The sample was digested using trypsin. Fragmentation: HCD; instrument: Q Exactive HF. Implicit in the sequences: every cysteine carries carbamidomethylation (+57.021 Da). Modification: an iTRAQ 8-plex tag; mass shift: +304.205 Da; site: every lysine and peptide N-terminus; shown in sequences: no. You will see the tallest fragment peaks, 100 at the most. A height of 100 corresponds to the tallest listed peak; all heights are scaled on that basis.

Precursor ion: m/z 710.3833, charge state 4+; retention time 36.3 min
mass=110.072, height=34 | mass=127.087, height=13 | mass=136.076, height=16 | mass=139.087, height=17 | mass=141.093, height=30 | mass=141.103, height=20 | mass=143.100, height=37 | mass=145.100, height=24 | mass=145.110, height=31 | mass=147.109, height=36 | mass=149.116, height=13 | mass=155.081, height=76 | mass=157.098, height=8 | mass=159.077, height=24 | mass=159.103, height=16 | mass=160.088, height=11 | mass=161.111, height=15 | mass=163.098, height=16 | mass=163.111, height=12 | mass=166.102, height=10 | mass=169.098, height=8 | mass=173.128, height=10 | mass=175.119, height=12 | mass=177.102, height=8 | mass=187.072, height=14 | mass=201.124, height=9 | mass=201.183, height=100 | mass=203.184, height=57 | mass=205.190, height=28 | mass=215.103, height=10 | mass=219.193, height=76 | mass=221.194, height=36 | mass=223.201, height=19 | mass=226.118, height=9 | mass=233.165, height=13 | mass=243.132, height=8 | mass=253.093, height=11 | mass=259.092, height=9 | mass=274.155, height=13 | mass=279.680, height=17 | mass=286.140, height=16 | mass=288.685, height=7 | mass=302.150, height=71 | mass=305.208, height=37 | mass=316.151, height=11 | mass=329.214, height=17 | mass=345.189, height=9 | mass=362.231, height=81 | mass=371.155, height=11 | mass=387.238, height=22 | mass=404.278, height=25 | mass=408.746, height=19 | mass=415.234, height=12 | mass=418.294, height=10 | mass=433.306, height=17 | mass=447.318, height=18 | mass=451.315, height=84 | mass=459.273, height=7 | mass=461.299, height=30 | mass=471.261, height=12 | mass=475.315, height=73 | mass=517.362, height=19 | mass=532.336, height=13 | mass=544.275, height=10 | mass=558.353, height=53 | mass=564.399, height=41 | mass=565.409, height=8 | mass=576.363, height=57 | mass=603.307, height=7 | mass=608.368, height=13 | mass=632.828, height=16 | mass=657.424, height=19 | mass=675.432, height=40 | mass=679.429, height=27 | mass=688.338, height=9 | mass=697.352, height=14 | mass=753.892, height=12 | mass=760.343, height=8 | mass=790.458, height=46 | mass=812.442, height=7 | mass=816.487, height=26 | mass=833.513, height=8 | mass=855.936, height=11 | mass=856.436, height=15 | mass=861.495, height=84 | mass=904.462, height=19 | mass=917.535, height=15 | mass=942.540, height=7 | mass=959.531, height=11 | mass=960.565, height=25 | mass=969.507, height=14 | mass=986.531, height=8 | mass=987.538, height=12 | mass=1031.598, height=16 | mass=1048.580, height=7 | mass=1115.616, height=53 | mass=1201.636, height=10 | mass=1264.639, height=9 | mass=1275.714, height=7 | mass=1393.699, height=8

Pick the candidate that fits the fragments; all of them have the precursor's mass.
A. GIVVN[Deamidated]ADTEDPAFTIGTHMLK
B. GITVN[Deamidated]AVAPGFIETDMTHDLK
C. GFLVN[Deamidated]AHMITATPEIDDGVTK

B, namely GITVN[Deamidated]AVAPGFIETDMTHDLK.

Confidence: 0.99
What each peak is: y1 451.32 | y2 564.40 | y3 679.43 | y4 816.49 | y4(2+) 408.75 | y5 917.54 | y5(2+) 459.27 | y6 1048.58 | y8 1264.64 | y8(2+) 632.83 | y9 1393.70 | y9(2+) 697.35 | y10(2+) 753.89 | y12(2+) 855.94 | y13(2+) 904.46 | y13(3+) 603.31 | b1 362.23 | b2 475.32 | b3 576.36 | b4 675.43 | b5 790.46 | b6 861.50 | b7 960.57 | b8 1031.60 | y1-H2O 433.31 | y9-H2O(2+) 688.34 | b3-H2O 558.35 | b4-H2O 657.42 | b7-H2O 942.54 | a2 447.32 | APG internal 226.12 | VN[Deamidated]A internal 286.14 | PGF internal 302.15 | TVN[Deamidated] internal 316.15 | PGFI internal 415.23 | PGFIE internal 544.28 | imm(H) 110.07 | y12(2+) iso1 856.44